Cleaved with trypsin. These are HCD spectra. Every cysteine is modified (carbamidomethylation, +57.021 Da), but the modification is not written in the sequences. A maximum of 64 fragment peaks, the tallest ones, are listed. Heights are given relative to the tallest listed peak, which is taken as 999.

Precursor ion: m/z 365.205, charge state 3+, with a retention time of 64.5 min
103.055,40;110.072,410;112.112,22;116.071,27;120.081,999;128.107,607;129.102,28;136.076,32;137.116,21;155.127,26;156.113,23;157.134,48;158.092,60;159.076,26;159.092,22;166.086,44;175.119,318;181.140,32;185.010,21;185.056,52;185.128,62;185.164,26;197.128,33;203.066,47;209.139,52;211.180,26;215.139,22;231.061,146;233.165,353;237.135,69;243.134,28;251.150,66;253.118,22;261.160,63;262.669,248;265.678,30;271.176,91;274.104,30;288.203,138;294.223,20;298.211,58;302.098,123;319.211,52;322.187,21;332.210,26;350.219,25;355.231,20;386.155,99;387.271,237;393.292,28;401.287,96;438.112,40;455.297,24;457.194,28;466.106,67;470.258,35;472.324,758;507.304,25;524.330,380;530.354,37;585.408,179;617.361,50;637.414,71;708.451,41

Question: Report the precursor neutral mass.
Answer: 1092.593 Da; that is (m/z − 1.00728) times 3.

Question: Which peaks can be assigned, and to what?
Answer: {"y1": 175.12, "y2": 288.20, "y3": 387.27, "y4": 524.33, "y4^2": 262.67, "y5": 637.41, "y5^2": 319.21, "y6": 708.45, "b3": 386.16, "b4": 457.19, "y1-NH3": 158.09, "y2-NH3": 271.18, "y4-NH3": 507.30, "b2-H2O": 253.12, "a1": 128.11, "a2": 243.13, "int. AI-CO": 157.13, "int. AI": 185.13, "int. DD-CO": 203.07, "int. HV-CO": 209.14, "int. DD": 231.06, "int. HV": 237.14, "int. IH": 251.15, "int. DDA": 302.10, "int. AIH": 322.19, "int. IHV": 350.22, "Imm-H": 110.07}

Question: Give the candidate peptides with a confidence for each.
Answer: [Acetyl]-LDDAIHVLR [99%]

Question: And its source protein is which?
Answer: Transcription factor 4 (TCF4, P15884), residues 393 to 401 (not unique: other genes encoding it, 1).

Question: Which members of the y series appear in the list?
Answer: y1, y2, y3, y4, y5 and y6.

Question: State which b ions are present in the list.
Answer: b3 and b4.

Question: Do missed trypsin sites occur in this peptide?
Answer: No missed cleavages.